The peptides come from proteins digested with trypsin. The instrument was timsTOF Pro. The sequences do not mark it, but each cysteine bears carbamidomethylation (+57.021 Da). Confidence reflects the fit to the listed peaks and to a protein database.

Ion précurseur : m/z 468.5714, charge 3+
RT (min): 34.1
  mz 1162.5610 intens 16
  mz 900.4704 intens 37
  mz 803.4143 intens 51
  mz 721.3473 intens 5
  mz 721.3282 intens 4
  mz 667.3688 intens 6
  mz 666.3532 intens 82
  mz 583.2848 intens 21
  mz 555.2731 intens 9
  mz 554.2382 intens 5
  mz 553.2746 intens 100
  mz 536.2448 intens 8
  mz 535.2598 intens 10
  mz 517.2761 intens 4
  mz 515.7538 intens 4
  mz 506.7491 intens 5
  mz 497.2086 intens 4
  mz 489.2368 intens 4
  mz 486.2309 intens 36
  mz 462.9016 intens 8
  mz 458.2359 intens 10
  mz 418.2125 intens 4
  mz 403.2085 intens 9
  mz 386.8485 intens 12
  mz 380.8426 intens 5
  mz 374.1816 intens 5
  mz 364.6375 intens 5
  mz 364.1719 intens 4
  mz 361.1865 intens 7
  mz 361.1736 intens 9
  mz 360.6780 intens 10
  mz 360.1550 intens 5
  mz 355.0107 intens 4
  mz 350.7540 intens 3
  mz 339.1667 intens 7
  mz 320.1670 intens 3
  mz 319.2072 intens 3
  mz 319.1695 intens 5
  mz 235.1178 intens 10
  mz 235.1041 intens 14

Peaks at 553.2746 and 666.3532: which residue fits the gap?
The gap comes to 113.0786. The residue that fits is leucine or isoleucine (L/I), residue mass 113.0841.

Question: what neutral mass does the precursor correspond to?
First m/z − 1.00728, then × 3: 1402.692 Da.

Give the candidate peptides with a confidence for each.
QLDFPHIYASGR
Probability: 99%
Lower-ranked matches: nothing close

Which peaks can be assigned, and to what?
  553.2746 y5
  666.3532 y6
  803.4143 y7
  900.4704 y8
  486.2309 b4-H2O
  583.2848 b5-H2O
  1162.5610 y10
  235.1178 int. PH
  360.6780 b6-H2O^2
  535.2598 y5-H2O
  361.1736 b6-NH3^2
  462.9016 precursor-NH3^3
  536.2448 y5-NH3
  339.1667 b3-H2O
  319.1695 y3
  360.1550 int. DFP
  515.7538 y9-NH3^2
  721.3282 b6-NH3